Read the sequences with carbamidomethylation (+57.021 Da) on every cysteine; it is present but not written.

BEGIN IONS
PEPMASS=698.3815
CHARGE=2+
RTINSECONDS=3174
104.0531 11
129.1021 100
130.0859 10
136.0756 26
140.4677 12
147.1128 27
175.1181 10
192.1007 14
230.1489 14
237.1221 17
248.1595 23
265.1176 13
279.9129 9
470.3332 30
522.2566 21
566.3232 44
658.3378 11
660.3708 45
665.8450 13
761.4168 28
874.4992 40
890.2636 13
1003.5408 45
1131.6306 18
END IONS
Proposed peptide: YTKEITPALMTK
Chance of being right: 0.99
PTMs: none; Elemental formula: C63H106N14O19S; Calculated monoisotopic mass: 1394.7479 Da; Error: +0.4 ppm; Matched intensity: 81%; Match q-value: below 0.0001; Protein: Large ribosomal subunit protein uL5 (rplE, A0ABM5M3M0); Organism: Bacillus atrophaeus; Order not shown by the fragments: Y1-T2, P7-M10
Peak identities: 129.1021 [y(1)-H2O]; 1003.5408 [y(9)]; 660.3708 [y(6)]; 566.3232 [y(10)²⁺]; 874.4992 [y(8)]; 761.4168 [y(7)]; 147.1128 [y(1)]; 136.0756 [imm. Y]; 248.1595 [y(2)]; 522.2566 [b(4)]; 1131.6306 [y(10)]; 237.1221 [a(2)]; 230.1489 [y(2)-H2O]; 265.1176 [b(2)]; 104.0531 [imm. M]; 130.0859 [y(1)-NH3]

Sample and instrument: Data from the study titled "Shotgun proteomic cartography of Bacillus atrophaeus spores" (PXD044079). Taxon: Bacillus atrophaeus ATCC 9372. Conditions of this sample: strain: ATCC 9372; material: spores; extract: SDS-PAGE single band, trypsin digest. Protease: trypsin. The mass spectrometer used for acquisition was Q Exactive HF.